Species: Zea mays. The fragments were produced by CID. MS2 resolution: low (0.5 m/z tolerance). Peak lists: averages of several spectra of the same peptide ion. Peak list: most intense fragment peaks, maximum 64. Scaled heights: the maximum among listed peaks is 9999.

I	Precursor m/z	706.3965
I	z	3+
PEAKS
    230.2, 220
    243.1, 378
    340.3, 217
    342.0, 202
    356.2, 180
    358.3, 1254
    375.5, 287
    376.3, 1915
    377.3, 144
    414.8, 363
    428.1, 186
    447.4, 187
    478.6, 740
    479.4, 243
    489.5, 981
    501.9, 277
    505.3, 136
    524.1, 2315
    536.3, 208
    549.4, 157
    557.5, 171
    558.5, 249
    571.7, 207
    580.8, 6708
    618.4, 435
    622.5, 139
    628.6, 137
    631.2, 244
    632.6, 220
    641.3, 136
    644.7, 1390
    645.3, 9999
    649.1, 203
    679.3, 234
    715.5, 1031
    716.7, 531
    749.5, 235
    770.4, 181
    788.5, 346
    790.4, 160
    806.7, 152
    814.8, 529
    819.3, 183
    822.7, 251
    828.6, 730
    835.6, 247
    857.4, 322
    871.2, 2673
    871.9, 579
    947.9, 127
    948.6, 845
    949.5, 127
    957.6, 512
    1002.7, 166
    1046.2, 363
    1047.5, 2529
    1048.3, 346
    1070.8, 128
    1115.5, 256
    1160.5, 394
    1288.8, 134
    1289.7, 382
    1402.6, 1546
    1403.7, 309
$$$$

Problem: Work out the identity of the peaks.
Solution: 358.3 (y(1)-H2O or y(4)(2+)), 376.3 (y(1)), 377.3 (y(1) iso1), 414.8 (y(5)(2+)), 479.4 (y(6)(2+)), 489.5 (y(2)), 524.1 (b(7)(2+)), 580.8 (b(8)(2+)), 618.4 (y(3)), 645.3 (b(9)(2+)), 715.5 (y(4)), 716.7 (y(4) iso1), 788.5 (b(5)), 828.6 (y(5)), 871.2 (b(13)(2+)), 948.6 (b(6)), 949.5 (b(6) iso1), 957.6 (y(6)), 1047.5 (b(7)), 1048.3 (b(7) iso1), 1160.5 (b(8)), 1289.7 (b(9)), 1402.6 (b(10)), 1403.7 (b(10) iso1)

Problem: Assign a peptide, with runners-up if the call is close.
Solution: (tmt)-VVEC(cam)AC(cam)VIELPELK(tmt) 99%